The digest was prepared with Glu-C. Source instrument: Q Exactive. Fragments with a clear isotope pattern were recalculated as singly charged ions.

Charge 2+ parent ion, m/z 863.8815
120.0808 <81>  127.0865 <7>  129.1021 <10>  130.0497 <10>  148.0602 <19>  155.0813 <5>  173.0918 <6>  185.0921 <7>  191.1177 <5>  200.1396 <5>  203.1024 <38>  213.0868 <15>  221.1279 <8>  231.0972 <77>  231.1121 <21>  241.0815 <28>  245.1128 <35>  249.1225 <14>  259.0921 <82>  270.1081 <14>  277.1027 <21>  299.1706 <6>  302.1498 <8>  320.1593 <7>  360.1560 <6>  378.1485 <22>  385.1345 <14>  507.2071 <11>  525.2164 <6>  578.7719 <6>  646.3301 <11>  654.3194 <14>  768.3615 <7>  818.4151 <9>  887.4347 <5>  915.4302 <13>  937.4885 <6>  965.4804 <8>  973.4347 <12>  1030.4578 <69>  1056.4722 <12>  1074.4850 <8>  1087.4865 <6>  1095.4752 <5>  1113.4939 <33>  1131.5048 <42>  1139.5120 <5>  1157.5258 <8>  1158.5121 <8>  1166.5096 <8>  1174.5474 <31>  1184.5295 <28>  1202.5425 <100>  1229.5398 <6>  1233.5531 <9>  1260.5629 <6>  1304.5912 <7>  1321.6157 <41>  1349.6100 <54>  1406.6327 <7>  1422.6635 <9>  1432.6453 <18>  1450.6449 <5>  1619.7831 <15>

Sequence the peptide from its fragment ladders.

From precursor m/z 863.8815 and charge 2+, the neutral mass comes to 1725.748 Da.

y-ion ladder, read starting at the C-terminus, from H2O plus a proton (19.018):
y1 148.0602: +129.0424 = E
y2 277.1027: +129.0425 = E
y3 378.1485: +101.0458 = T
y4 525.2164: +147.0679 = F
y? 1229.5398: +704.3234 = a stretch that the mass alone does not identify
Gap between the last y ion and the whole peptide (MH+): 497.22 = a stretch that the mass alone does not identify

b ladder (N-terminus first), start = proton (1.007):
b2 155.0813: +154.0740 = tentatively G + P, order unknown
b3 270.1081: +115.0268 = D
b4 385.1345: +115.0264 = D
b6 654.3194: +269.1849 = tentatively L/I + R, order unknown
b7 768.3615: +114.0421 = N
b8 915.4302: +147.0687 = F
b9 1030.4578: +115.0276 = D
b10 1131.5048: +101.0470 = T
b11 1202.5425: +71.0377 = A
b12 1349.6100: +147.0675 = F
b13 1450.6449: +101.0349 = T
Beyond the last b ion, up to the whole peptide (MH+, less water): 258.10 = a mass that would fit E + E

Across the two ladders, b 385.1345 to the complement of y 1229.5398: 113.09 = L/I
Across the two ladders, b 654.3194 to the complement of y 1229.5398: 156.10 = R

Partial sequence: [154.0740 Da]DDLRNFDTAFTEE. Leu and Ile weigh the same, so both are written L.

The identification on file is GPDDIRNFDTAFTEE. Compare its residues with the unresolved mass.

GP weighs 154.074, for the gap of 154.0740.
Total: 1725.748 Da calculated, 1725.748 Da from the precursor.

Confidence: 0.99
Peak identities:
148.0602,y(1)+
277.1027,y(2)+
378.1485,y(3)+
525.2164,y(4)+
1229.5398,y(10)+
155.0813,b(2)+
270.1081,b(3)+
385.1345,b(4)+
654.3194,b(6)+
768.3615,b(7)+
915.4302,b(8)+
1030.4578,b(9)+
1131.5048,b(10)+
1202.5425,b(11)+
1349.6100,b(12)+
1450.6449,b(13)+
130.0497,y(1)-H2O+
259.0921,y(2)-H2O+
507.2071,y(4)-H2O+
1113.4939,b(10)-H2O+
1184.5295,b(11)-H2O+
1432.6453,b(13)-H2O+
127.0865,a(2)+
887.4347,a(8)+
1174.5474,a(11)+
1321.6157,a(12)+
1422.6635,a(13)+
173.0918,int TA
185.0921,int PD-CO
203.1024,int TE-CO
213.0868,int PD
221.1279,int FT-CO
231.0972,int TE
231.1121,int FT-H2O
249.1225,int FT
302.1498,int TAF-H2O
320.1593,int TAF
120.0808,imm F